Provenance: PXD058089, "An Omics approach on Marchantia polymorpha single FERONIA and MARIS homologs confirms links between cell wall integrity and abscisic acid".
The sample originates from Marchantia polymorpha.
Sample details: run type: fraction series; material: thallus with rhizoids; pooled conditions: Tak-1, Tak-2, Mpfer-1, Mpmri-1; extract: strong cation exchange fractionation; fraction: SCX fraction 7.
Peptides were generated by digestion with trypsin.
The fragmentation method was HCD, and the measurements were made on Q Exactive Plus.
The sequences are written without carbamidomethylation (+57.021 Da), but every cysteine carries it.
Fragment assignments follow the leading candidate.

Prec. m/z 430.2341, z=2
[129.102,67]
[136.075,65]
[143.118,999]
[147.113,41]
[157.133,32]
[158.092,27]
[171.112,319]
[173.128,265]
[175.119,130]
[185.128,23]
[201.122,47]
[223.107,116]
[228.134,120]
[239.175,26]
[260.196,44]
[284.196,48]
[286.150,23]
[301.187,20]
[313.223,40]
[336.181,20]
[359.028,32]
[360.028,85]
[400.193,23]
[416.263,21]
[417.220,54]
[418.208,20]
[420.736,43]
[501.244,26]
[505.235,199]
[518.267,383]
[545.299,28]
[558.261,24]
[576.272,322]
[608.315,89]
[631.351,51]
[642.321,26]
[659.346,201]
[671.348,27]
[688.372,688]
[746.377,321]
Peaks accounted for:
  175.119 y1
  418.208 y3
  505.235 y4
  576.272 y5
  746.377 y7
  171.112 b2
  284.196 b3
  158.092 y1-NH3
  286.150 y2-H2O
  400.193 y3-H2O
  558.261 y5-H2O
  671.348 y6-H2O
  143.118 a2
  157.133 internal LA-CO
  185.128 internal LA
Possible peptides:
- LGLASNER (near certain, 99%)
Formula: C35H62N12O13 | Theoretical neutral mass: 858.4559 Da | Cleavages seen: 6 of 7 | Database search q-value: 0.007 | From protein: Prenylcysteine lyase domain-containing protein (AXG93_1054s1460, A0A176WMJ2) | Precursor neutral mass: 858.454 Da | Stretches of unproven order: N6-E7